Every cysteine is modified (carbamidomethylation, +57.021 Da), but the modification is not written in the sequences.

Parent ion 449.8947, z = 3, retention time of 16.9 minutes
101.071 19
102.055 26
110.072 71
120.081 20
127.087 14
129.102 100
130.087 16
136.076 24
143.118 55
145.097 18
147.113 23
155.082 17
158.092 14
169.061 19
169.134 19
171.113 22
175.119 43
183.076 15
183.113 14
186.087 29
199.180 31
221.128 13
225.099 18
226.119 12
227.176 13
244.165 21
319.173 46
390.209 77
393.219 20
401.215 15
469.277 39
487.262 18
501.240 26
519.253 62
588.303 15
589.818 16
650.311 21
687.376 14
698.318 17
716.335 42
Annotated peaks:
175.12 → y1 +R
319.17 → y3 +GS
390.21 → y4 +A
519.25 → y5 +E
171.11 → b2 +AV
716.34 → b7
158.09 → y1-NH3
501.24 → y5-H2O
698.32 → b7-H2O
143.12 → a2
225.10 → int SH
102.06 → imm(E)
110.07 → imm(H)
136.08 → imm(Y)
Sequence: AVSHYTGIEAGSR, 0.99
Modified residues: none | From protein: Mannitol dehydrogenase domain protein (ANACAC_01607, B0MDG4) | Protein positions: 356-368 | Taxon: Anaerostipes caccae

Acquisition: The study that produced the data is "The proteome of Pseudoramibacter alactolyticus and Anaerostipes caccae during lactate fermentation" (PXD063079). The study covers Anaerostipes caccae and Pseudoramibacter alactolyticus. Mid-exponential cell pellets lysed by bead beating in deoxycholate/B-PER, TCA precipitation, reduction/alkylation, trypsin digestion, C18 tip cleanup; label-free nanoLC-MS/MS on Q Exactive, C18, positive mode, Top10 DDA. Sample conditions: material: cells; time: mid-exponential phase. Proteins were subjected to digestion with trypsin. Instrument used: Q Exactive. Fragmentation used: HCD.